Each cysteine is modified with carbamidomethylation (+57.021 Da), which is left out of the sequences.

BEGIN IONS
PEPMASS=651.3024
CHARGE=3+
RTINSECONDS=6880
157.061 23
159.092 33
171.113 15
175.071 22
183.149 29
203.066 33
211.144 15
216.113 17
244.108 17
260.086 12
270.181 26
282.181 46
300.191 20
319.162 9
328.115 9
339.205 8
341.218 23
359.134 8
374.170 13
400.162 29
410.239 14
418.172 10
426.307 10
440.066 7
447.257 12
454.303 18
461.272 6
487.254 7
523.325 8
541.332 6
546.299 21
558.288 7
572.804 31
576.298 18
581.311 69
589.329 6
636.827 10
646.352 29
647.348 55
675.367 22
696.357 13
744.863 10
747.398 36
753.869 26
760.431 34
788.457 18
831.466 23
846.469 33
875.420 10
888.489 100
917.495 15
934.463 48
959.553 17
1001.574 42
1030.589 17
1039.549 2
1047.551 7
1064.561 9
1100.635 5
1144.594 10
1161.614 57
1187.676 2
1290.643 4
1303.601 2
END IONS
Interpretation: SDGWDTEPFELVEKDGK, confident, 99%
PTMs: none | Molecular formula: C86H126N20O32 | Calculated monoisotopic mass: 1950.8847 Da | Backbone bonds with an ion: 12 of 16 | Taxon: Caenorhabditis elegans | Measured neutral mass: 1950.885 Da | Stretches of unproven order: S1-D2, T6-E7, D15-K17
Assigned peaks:
ion	m/z
y_10^2+	581.311
y_10	1161.614
immonium W	159.092
b_2	203.066
y_10-NH3^2+	572.804
y_13^2+	753.869
y_6	675.367
a_2	175.071
y_5	576.298
y_7	788.457
y_8	917.495
y_12^2+	696.357
int(EPF)	374.170
b_3	260.086
y_4	447.257
y_15^2+	875.420
y_10-NH3	1144.594
y_13-H2O^2+	744.863
y_11-H2O^2+	636.827
y_9	1064.561
y_3	319.162
int(DGW)	359.134
int(PFEL)	487.254
y_5-H2O	558.288

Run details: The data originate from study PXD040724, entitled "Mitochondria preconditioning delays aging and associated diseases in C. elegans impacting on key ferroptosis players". Organism of origin: Caenorhabditis elegans. The study asks whether mild iron depletion, through frataxin silencing or the iron chelator bipyridine, protects C. elegans against hypoxia-, age- and proteotoxicity-induced neuromuscular decline, possibly by counteracting ferroptosis. Proteomics of worm lysates was used to examine the mechanism. The proteins underwent trypsin digestion. The instrument in this experiment was Q Exactive.